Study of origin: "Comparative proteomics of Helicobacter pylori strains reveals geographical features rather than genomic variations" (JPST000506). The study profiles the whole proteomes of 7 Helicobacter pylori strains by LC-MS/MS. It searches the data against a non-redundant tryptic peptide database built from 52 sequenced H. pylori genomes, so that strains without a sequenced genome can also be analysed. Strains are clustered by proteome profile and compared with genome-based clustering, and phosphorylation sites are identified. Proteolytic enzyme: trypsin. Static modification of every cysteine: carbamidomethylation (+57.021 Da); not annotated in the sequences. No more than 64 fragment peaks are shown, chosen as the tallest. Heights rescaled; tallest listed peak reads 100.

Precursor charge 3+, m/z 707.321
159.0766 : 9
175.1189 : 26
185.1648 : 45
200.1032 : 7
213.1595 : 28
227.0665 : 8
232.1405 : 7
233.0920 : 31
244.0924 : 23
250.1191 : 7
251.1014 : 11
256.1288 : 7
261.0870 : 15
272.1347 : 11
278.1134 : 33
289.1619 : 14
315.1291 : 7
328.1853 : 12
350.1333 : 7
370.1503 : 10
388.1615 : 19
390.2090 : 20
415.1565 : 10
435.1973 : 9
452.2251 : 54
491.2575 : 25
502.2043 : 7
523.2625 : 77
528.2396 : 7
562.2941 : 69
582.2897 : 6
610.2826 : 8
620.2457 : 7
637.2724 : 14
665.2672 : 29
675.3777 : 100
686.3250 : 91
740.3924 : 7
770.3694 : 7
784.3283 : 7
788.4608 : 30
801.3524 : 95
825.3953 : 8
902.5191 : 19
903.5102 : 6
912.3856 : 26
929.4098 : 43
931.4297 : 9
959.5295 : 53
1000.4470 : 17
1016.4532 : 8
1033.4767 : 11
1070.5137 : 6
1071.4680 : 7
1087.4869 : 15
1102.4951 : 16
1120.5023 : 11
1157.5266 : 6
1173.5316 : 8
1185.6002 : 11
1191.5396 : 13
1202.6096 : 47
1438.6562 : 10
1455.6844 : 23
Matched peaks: y6 801.35; y5 686.33; y4 523.26; y3 452.23; y7 929.41; b2 278.11; int SY-H2O 233.09; b5 665.27; y7-NH3 912.39; y1 175.12; int QD 244.09; y13 1455.68; int SYH 388.16; y8 1000.45; b10-H2O 1102.50; y9 1087.49; b2-NH3 261.09; a5 637.27; y2 289.16; b11 1191.54; b9 1033.48; y2-NH3 272.13; b10 1120.50; int SY 251.10; y13-NH3 1438.66; int SYH-H2O 370.15; int GT 159.08; y3-NH3 435.20; b9-NH3 1016.45; b11-H2O 1173.53; a2 250.12; y6-NH3 784.33; int NSYH 502.20; int PGT 256.13; int AQ 200.10; int AQD 315.13; int DYA 350.13
Best match: YNSYHPGTLSAQDYAYNR 99%
Mods: none
Formula: C94H130N26O31
Monoisotopic mass: 2118.9395 Da
Neutral mass: 2118.941 Da
Further peaks fit a co-eluting peptide: VLDQGNIIATSAGR [z=2] - b2 213.16; y2 232.14; b3 328.19; y4 390.21; y5 491.26; y6 562.29; y7 675.38; b7 740.39; y8 788.46; y10 959.53; y12 1202.61